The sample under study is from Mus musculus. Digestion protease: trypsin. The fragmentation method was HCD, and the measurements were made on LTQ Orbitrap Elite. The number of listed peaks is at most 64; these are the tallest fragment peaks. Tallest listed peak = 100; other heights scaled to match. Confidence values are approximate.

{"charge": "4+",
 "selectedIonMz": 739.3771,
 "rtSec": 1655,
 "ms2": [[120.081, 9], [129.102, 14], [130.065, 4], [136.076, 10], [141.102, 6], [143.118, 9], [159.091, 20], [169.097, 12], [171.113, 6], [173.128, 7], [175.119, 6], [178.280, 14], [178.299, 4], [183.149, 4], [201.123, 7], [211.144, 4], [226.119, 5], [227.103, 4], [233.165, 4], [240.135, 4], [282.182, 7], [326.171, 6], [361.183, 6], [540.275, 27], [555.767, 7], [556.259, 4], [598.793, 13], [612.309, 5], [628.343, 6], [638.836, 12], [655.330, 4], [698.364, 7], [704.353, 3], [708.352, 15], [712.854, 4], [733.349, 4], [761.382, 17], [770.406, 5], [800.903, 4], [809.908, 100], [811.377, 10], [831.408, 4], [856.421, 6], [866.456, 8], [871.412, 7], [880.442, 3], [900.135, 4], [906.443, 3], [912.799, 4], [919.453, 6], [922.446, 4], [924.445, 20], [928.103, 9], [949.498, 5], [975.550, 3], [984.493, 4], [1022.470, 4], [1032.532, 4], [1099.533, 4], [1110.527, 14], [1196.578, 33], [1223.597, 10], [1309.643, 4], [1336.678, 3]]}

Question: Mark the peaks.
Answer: y1 +R at 175.119 | y3 +EG at 361.183 | y6 +EKD at 733.349 | y8 +SV at 919.453 | y9 +L at 1032.532 | y12(2+) +QTY at 712.854 | y13(2+) +P at 761.382 | y14(2+) +P at 809.908 | y14(3+) at 540.275 | y15(2+) +I at 866.456 | b8 at 924.445 | b9 +W at 1110.527 | b9(2+) at 555.767 | b10 +L at 1223.597 | b10(2+) at 612.309 | b11 +I at 1336.678 | b15(2+) at 880.442 | y12-NH3(2+) at 704.353 | y14-H2O(2+) at 800.903 | b8-H2O at 906.443 | internal LS-CO at 173.128 | internal IP-CO at 183.149 | internal LS at 201.123 | internal IP at 211.144 | internal PQ at 226.119 | imm. Y at 136.076 | imm. W at 159.091

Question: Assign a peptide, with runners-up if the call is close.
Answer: SQTHEEVLWLIPPQTYLSVEKDEGR [99%]

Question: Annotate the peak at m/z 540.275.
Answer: That's y14(3+) at m/z 540.275, in other words the last 14 residues (PPQTYLSVEKDEGR), charge 3+.

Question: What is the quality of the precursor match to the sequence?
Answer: Calculated m/z 739.3778 implies an error of -1.0 ppm.

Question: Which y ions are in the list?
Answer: y1, y3, y6, y8, y9, y12, y13, y14 and y15.

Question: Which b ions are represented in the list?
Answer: b8, b9, b10, b11 and b15.